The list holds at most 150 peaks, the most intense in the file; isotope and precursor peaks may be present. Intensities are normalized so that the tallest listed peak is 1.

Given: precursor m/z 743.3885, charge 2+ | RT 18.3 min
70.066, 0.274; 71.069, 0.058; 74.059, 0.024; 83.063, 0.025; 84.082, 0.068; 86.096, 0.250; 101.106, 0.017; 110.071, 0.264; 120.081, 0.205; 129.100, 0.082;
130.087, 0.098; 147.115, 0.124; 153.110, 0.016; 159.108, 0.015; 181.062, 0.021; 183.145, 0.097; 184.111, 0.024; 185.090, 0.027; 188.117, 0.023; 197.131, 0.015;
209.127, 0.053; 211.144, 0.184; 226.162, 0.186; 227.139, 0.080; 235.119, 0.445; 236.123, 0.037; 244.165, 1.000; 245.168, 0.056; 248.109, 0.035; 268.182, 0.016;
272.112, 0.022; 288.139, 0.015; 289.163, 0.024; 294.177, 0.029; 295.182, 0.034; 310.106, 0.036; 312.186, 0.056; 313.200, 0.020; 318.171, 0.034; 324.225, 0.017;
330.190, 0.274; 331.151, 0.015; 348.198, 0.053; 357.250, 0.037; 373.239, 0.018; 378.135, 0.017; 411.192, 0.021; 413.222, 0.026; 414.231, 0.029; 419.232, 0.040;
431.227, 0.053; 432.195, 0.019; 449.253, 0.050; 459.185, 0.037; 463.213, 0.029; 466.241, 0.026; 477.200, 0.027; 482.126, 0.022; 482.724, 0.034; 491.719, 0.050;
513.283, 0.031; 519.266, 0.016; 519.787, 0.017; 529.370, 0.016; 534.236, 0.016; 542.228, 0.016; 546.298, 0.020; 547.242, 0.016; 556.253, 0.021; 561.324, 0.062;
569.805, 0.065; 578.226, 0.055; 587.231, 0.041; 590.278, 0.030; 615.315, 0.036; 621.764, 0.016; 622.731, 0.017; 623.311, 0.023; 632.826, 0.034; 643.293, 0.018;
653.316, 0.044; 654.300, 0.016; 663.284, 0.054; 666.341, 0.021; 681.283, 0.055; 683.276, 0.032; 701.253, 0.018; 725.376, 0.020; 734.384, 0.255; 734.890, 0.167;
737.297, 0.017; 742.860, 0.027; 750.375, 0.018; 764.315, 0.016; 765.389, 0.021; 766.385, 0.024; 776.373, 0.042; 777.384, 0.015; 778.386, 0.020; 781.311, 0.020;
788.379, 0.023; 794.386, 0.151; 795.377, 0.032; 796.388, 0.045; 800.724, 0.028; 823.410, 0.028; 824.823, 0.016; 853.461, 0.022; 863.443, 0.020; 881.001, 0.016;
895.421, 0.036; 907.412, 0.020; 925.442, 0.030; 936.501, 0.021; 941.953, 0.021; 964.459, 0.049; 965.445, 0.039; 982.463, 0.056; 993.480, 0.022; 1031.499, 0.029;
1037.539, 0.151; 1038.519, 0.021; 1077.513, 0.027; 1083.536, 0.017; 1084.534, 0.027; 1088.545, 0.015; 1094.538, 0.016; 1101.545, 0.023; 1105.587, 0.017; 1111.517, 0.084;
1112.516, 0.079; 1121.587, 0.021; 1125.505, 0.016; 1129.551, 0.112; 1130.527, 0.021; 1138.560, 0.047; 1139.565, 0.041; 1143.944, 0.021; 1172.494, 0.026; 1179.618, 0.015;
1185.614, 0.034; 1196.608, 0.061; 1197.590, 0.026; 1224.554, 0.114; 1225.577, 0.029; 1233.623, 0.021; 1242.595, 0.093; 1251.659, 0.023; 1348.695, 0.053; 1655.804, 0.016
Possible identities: {"HPLTPSYEGFIPK": 0.99}
Modifications: none
Chemical formula: C71H104N16O19
Monoisotopic mass: 1484.7664 Da
Matched intensity: 69%
Bonds covered: 12 of 12
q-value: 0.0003
From protein: UPF0605 protein CG18335 (551347, A0A7M7R9H1)
Position in protein: 89-101
Species: Apis mellifera
Precursor neutral mass: 1484.762 Da
Explained peaks: 70.066 (Imm-P) | 71.069 (Imm-P iso1) | 74.059 (Imm-T) | 84.082 (Imm-K-NH3) | 86.096 (Imm-L/I) | 101.106 (Imm-K) | 110.071 (Imm-H) | 120.081 (Imm-F) | 129.100 (y1-H2O) | 130.087 (y1-NH3) | 147.115 (y1) | 185.090 (PS internal) | 211.144 (PL internal) | 227.139 (y2-NH3) | 235.119 (b2) | 236.123 (b2 iso1) | 244.165 (y2) | 245.168 (y2 iso1) | 294.177 (PLT-H2O internal) | 312.186 (PLT internal) | 330.190 (b3-H2O) | 348.198 (b3) | 357.250 (y3) | 431.227 (b4-H2O) | 449.253 (b4) | 463.213 (b8++) | 477.200 (PSYE internal) | 482.724 (b9-H2O++) | 491.719 (b9++) | 519.266 (y9++) | 546.298 (b5) | 556.253 (b10-H2O++) | 561.324 (y5) | 569.805 (y10++) | 615.315 (b6-H2O) | 666.341 (y12-NH3++) | 681.283 (PSYEGF internal) | 734.384 (precursor-H2O++) | 734.890 (precursor-H2O++ iso1) | 778.386 (b7-H2O) | 796.388 (b7) | 853.461 (y7) | 907.412 (b8-H2O) | 925.442 (b8) | 964.459 (b9-H2O) | 982.463 (b9) | 1037.539 (y9) | 1101.545 (a10) | 1111.517 (b10-H2O) | 1112.516 (b10-H2O iso1) | 1121.587 (y10-NH3) | 1129.551 (b10) | 1138.560 (y10) | 1139.565 (y10 iso1) | 1224.554 (b11-H2O) | 1225.577 (b11-H2O iso1) | 1233.623 (y11-H2O) | 1242.595 (b11) | 1251.659 (y11) | 1348.695 (y12)

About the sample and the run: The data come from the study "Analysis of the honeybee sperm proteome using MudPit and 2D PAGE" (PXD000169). The sample material stems from Apis mellifera. Sample conditions: material: sperm; time: adult male, 2-3 weeks after emergence; method: MudPIT, strong cation exchange then C18, Agilent QTOF. The digestion used trypsin.